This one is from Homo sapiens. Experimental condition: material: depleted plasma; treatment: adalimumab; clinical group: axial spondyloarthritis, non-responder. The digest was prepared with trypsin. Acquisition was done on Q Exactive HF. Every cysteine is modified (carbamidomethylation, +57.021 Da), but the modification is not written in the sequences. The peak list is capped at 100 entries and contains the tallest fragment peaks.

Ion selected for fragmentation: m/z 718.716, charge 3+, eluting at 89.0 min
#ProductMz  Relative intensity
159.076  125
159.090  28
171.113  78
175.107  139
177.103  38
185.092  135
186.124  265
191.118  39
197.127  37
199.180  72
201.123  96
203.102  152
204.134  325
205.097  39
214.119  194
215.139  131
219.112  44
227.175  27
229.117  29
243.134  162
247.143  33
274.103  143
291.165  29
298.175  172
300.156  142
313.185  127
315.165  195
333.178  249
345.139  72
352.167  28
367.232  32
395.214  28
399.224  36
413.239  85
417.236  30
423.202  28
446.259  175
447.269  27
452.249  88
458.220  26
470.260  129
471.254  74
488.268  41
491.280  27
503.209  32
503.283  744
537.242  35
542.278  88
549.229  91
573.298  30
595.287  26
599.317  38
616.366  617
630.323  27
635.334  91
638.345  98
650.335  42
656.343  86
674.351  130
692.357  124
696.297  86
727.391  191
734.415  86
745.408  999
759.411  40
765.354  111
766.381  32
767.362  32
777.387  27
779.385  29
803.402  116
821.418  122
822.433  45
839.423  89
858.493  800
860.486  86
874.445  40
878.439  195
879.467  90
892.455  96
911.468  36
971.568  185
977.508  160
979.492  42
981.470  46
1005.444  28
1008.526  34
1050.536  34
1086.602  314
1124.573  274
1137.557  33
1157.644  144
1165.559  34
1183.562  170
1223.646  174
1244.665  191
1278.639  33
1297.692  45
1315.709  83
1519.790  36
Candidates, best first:
1. TTLTAFGFASADLIEIGLEGK, probability 0.99
Modifications: none
Elemental formula: C98H156N22O32
Theoretical neutral mass: 2153.1256 Da
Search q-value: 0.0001
Protein: Apolipoprotein B-100 (APOB, P04114)
Position in protein: 675-695
Protein's organism: Homo sapiens
Neutral mass: 2153.126 Da
Residues the ladder does not order: L3-T4, G20-K21
Peak identities:
204.134  y2
333.178  y3
446.259  y4
503.283  y5
616.366  y6
745.408  y7
858.493  y8
971.568  y9
1086.602  y10
1157.644  y11
1244.665  y12
1315.709  y13
1519.790  y15
203.102  b2
417.236  b4
488.268  b5
635.334  b6
692.357  b7
839.423  b8
1183.562  b12
186.124  y2-H2O
315.165  y3-H2O
727.391  y7-H2O
1297.692  y13-H2O
911.468  y18-NH3++
185.092  b2-H2O
298.175  b3-H2O
399.224  b4-H2O
470.260  b5-H2O
674.351  b7-H2O
821.418  b8-H2O
892.455  b9-H2O
979.492  b10-H2O
1050.536  b11-H2O
1165.559  b12-H2O
1278.639  b13-H2O
175.107  a2
159.076  int(AS)
171.113  int(IG)
177.103  int(FG-CO)
191.118  int(AF-CO)
197.127  int(TL-H2O)
199.180  int(LI-CO)
201.123  int(DL-CO)
205.097  int(FG)
215.139  int(TL)
219.112  int(AF)
227.175  int(LI)
229.117  int(DL)
243.134  int(IE)
274.103  int(SAD)
300.156  int(ADL)
345.139  int(ASAD)
352.167  int(FGF)
413.239  int(ADLI)
423.202  int(AFGF)